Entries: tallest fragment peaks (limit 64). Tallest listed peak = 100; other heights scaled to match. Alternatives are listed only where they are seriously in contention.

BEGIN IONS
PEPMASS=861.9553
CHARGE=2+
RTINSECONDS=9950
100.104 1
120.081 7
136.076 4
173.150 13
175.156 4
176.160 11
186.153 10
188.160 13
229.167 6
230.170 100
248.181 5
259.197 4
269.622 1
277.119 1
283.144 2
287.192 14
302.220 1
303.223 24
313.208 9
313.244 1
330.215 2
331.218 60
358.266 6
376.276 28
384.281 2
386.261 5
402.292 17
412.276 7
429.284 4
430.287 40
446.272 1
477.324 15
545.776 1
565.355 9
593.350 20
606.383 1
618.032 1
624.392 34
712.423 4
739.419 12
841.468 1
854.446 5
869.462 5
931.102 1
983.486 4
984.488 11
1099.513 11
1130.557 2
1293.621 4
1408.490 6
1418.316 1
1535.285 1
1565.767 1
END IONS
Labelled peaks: F immonium = 120.081, Y immonium = 136.076, whole tag = 230.170, int. FE = 277.119, a1 = 303.223, b1 = 331.218, y1-18 = 358.266, y1 = 376.276, a2 = 402.292, b2-18 = 412.276, b2 = 430.287, y2 = 477.324, a3 = 565.355, b3 = 593.350, y3-18 = 606.383, y3 = 624.392, y4 = 739.419, a5 = 841.468, y5 = 854.446, b5 = 869.462, y6 = 983.486, b6 = 984.488, b7 = 1099.513, y7 = 1130.557, y8 = 1293.621
Best hit: [+229.1629]-TVYFEDDFTK[+229.1629]
Conf.: high
Monoisotopic mass: 1721.8918 Da
Bond coverage: 9 of 9
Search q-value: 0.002
Cleavage: one end was not made by the enzyme

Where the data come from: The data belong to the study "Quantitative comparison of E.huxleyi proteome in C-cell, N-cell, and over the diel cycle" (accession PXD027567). The sample comes from Emiliania huxleyi. The proteins underwent trypsin digestion. The instrument was Q Exactive HF, and the fragmentation method was HCD.